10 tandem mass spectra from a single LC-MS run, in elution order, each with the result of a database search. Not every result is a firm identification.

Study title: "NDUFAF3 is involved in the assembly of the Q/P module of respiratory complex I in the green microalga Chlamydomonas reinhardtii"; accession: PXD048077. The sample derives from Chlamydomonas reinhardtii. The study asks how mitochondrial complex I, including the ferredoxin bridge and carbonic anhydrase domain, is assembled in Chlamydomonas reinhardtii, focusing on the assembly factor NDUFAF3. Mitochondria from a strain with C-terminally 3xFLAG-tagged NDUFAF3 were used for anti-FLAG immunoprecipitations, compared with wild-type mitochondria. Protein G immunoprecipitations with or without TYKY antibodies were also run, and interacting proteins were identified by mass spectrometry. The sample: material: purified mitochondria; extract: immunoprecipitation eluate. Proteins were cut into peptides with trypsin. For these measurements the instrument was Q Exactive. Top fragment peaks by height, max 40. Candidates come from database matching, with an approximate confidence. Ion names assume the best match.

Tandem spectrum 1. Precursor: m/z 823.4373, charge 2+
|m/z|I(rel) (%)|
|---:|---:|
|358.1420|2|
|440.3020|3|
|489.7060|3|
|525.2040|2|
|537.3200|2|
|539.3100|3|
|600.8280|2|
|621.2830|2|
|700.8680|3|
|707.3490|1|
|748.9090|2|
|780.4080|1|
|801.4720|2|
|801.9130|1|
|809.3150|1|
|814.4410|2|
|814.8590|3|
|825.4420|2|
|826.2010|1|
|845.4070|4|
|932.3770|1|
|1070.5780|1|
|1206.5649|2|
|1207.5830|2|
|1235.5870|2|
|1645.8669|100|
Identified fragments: 845.4070 (y8), 1206.5649 (y11 +PYT), 440.3020 (b4), 801.4720 (b7 +PYT), 700.8680 (b13++), 814.4410 (parent-H2O++)
Best hit: AVIRPYTPTSANEAR
Match confidence: 0.60
Close rivals: something else (confidence 0.40)

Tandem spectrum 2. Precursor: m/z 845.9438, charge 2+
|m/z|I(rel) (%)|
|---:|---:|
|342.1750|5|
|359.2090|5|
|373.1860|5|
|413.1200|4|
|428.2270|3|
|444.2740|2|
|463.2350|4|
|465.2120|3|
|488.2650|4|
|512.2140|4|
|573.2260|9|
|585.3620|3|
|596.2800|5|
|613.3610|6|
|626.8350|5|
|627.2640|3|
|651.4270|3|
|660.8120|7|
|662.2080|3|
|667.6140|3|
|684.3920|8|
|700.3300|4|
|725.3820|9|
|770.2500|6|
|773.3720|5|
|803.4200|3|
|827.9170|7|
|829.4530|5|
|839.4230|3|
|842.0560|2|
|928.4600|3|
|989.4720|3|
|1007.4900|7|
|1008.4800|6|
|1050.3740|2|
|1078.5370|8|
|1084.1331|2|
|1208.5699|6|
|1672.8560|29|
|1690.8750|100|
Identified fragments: 359.2090 (y3 +PSR), 773.3720 (y7), 1007.4900 (y9 +PH), 1078.5370 (y10 +A), 613.3610 (b5), 684.3920 (b6 +A), 488.2650 (b9++ +PHG), 342.1750 (y3-NH3), 989.4720 (y9-H2O), 585.3620 (a5), 1690.8750 (parent)
Best hit: EIKLEAPHGDELPSR
Match confidence: 0.90
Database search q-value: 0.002
Order not fixed by the main ion series: E1-E5, P7-H8, D10-L12, P13-R15

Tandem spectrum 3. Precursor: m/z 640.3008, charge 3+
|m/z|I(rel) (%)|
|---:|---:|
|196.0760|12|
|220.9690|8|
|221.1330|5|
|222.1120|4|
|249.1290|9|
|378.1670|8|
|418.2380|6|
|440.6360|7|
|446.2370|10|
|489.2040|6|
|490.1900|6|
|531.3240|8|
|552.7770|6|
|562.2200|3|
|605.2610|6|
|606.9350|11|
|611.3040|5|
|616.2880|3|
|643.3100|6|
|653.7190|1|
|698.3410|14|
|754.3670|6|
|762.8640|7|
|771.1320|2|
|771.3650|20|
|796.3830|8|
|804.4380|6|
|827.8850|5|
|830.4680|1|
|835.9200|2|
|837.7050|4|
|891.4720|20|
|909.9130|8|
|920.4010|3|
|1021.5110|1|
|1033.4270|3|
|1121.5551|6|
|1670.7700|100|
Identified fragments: 418.2380 (y3 +KDR), 531.3240 (y4 +I), 804.4380 (y6 +C[Carbamidomethyl]I), 891.4720 (y7 +S), 446.2370 (y7++), 1121.5551 (y9 +TE), 771.3650 (y12++ +EQY), 1670.7700 (y13 +E), 378.1670 (b3 +TFE), 552.7770 (y9-NH3++), 698.3410 (y11-NH3++), 762.8640 (y12-NH3++), 489.2040 (b4-H2O)
Best hit: TFEEQYTESC[Carbamidomethyl]IIKDR
Match confidence: 0.99
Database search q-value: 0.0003
Order not fixed by the main ion series: T1-F2, E4-Y6, T7-E8, C10-I11, K13-R15

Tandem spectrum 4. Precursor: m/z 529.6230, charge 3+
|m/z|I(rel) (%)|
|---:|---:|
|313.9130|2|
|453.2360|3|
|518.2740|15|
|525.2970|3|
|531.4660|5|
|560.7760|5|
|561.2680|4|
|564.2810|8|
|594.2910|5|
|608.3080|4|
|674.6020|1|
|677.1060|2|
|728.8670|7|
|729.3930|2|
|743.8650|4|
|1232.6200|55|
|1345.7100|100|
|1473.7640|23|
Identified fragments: 1232.6200 (y11), 1345.7100 (y12 +L), 1473.7640 (y13 +Q), 564.2810 (b10++), 608.3080 (y11-NH3++), 728.8670 (y13-NH3++)
Best hit: LQLLDTDRDGVVSR
Match confidence: 0.55
Close rivals: something else (confidence 0.45)

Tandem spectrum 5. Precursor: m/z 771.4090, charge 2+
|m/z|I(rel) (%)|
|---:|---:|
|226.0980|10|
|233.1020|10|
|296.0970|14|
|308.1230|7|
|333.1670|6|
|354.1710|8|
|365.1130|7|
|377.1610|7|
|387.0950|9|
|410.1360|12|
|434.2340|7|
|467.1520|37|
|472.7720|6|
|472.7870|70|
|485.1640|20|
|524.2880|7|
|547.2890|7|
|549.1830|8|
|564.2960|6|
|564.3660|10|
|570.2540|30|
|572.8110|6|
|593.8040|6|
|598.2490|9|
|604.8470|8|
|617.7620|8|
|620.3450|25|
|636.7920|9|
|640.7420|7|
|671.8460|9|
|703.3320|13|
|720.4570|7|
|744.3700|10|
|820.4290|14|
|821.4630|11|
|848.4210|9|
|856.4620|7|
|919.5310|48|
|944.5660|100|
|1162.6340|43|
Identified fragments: 944.5660 (y8), 472.7870 (y8++), 485.1640 (b5), 598.2490 (b6 +I), 410.1360 (b4-H2O), 467.1520 (b5-H2O), 570.2540 (a6)
Best hit: [Gln->pyro-Glu]-QDNSGIPQGVFIKR
Match confidence: 0.60
Close rivals: something else (confidence 0.40)

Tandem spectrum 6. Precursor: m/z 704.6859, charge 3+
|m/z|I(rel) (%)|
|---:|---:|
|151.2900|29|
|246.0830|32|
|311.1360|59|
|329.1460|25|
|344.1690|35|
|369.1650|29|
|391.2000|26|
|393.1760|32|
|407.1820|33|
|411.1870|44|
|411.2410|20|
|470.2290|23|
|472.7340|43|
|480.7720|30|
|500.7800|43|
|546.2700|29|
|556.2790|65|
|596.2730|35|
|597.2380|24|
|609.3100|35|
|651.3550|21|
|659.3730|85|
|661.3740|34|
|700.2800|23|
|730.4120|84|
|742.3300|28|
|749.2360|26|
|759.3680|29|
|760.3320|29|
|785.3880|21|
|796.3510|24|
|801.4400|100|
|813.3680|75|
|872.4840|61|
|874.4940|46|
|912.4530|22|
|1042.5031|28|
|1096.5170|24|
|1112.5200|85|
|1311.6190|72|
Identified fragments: 659.3730 (y6), 730.4120 (y7 +A), 801.4400 (y8 +A), 872.4840 (y9 +A), 500.7800 (y10++ +Q), 742.3300 (b7), 813.3680 (b8 +A), 912.4530 (b9 +V), 1112.5200 (b11 +EA), 1311.6190 (b13 +QA), 411.1870 (b4-H2O), 596.2730 (b6-H2O), 796.3510 (b8-NH3), 311.1360 (int EAQ-H2O), 329.1460 (int EAQ)
Best hit: ALDEQGQAVEAQAAALEAQAK
Match confidence: 0.90
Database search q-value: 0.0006
Order not fixed by the main ion series: A1-Q7, E10-A11, L16-K21

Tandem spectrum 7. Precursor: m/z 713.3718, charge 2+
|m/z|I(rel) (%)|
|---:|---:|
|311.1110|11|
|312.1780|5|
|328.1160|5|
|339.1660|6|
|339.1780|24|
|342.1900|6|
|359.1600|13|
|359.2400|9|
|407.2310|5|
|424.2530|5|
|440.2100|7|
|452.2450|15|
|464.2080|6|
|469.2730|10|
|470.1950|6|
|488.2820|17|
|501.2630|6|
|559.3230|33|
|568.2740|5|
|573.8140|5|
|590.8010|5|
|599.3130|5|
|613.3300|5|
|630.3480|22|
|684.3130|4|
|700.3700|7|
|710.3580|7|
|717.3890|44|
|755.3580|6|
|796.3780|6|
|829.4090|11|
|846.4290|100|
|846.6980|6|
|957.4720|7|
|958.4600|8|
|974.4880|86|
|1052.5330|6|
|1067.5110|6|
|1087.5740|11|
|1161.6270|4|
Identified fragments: 717.3890 (y6), 846.4290 (y7 +E), 1087.5740 (y9 +QL), 339.1660 (b3 +[Gln->pyro-Glu]-QVQ), 700.3700 (y6-NH3), 829.4090 (y7-NH3), 599.3130 (y10-H2O++)
Best hit: [Gln->pyro-Glu]-QVQQLEQQLNSK
Match confidence: 0.45
Close rivals: [Gln->pyro-Glu]-QVQLQEQQLNSK (confidence 0.45)

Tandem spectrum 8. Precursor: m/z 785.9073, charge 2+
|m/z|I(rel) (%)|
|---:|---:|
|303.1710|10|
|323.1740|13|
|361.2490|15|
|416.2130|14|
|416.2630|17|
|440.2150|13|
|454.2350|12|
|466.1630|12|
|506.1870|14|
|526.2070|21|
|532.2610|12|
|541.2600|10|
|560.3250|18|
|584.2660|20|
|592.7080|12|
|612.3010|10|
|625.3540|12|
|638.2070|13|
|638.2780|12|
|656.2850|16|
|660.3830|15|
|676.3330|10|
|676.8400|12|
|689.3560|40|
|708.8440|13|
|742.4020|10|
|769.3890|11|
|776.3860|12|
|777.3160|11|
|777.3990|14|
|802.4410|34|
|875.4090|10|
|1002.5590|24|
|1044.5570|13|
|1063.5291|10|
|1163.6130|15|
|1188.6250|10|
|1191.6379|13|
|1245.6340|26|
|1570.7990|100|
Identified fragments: 416.2630 (y4), 689.3560 (y7 +ESG), 802.4410 (y8 +I), 1002.5590 (y10 +SL), 1188.6250 (y12 +GE), 1245.6340 (y13 +G), 440.2150 (b5), 656.2850 (b7 +ES), 638.2780 (b7-H2O), 777.3990 (parent-NH3++), 1570.7990 (parent), 541.2600 (int PLGGES)
Best hit: DPLGGESLIESGVAAR
Match confidence: 0.99
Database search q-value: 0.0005
Order not fixed by the main ion series: D1-L3, E10-G12, V13-R16

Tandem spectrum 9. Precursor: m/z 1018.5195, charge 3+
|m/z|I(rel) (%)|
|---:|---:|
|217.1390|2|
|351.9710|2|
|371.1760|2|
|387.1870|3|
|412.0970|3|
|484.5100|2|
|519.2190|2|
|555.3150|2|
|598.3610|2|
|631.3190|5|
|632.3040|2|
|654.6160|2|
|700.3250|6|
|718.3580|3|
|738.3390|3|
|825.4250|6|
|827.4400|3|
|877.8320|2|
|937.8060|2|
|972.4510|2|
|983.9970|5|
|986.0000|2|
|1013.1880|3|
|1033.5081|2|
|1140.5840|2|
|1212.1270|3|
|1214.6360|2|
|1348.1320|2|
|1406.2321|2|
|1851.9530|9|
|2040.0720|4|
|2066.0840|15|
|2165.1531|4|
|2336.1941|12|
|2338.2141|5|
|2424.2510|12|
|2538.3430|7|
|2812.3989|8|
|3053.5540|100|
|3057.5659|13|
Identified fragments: 825.4250 (y7), 1851.9530 (y17), 983.9970 (y18++ +D), 2066.0840 (y19 +V), 2165.1531 (y20 +V), 2336.1941 (y22 +GN), 1212.1270 (y23++ +S), 631.3190 (b6), 718.3580 (b7 +S), 371.1760 (b4-H2O), 700.3250 (b7-H2O), 217.1390 (a2), 3053.5540 (parent), 387.1870 (int GSEL)
Best hit: LMGSELSGNVVDLC[Carbamidomethyl]PVGALTSKPYAFTAR
Match confidence: 0.90
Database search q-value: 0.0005
Order not fixed by the main ion series: L1-L6, G8-N9, L13-K22, P23-R29

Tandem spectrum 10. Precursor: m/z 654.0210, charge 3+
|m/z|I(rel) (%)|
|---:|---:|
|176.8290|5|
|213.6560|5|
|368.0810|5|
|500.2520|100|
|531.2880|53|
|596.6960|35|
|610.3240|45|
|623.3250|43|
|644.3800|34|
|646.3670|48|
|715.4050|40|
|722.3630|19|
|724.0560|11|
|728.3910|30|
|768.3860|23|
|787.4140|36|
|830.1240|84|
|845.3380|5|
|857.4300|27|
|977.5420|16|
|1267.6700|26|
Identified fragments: 531.2880 (y5), 644.3800 (y6 +L), 715.4050 (y7 +A), 728.3910 (b8), 857.4300 (b9 +E)
Best hit: VAASSAQLEAAFVALGGELR
Match confidence: 0.90
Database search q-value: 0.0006
Order not fixed by the main ion series: V1-L8, A10-V13, G16-R20